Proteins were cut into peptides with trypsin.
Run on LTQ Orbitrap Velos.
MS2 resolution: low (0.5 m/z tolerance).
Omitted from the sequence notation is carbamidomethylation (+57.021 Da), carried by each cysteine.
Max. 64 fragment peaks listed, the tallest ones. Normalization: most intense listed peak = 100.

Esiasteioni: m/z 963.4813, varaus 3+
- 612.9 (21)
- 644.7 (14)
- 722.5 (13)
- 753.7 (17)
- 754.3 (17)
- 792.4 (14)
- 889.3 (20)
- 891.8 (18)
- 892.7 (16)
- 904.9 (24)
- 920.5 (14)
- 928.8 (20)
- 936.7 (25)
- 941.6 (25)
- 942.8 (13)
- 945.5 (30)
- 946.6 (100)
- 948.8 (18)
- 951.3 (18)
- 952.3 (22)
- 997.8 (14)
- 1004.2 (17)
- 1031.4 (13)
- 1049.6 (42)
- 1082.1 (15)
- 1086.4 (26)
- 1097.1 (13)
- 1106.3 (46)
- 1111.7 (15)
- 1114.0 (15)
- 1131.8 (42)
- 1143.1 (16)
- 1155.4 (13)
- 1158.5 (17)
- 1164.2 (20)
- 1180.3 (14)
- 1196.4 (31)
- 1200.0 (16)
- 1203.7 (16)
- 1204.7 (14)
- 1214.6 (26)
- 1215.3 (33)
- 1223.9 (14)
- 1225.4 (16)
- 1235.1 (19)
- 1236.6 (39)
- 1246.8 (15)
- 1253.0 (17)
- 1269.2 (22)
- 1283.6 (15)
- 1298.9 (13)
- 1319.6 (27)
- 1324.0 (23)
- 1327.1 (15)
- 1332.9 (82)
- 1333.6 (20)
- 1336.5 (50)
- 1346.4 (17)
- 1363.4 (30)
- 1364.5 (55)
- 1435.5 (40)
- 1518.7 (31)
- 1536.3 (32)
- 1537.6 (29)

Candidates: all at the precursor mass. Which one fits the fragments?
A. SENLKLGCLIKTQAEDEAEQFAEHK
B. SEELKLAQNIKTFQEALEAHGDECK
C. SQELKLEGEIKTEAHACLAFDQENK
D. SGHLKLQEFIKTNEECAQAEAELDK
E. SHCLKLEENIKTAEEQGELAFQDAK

E, i.e. SHCLKLEENIKTAEEQGELAFQDAK.

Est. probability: 0.99
Peak labels: 946.6: y17²⁺ | 1332.9: y23²⁺ | 1364.5: y12 | 1336.5: b23²⁺ | 1106.3: y10 | 1131.8: y20²⁺ | 1435.5: y13 | 1536.3: y14 | 1196.4: y21²⁺ | 1214.6: b21²⁺ | 612.9: b10²⁺ | 889.3: y16²⁺ | 891.8: b15²⁺ | 1253.0: y22²⁺ | 1327.1: b23-H2O²⁺ | 792.4: y7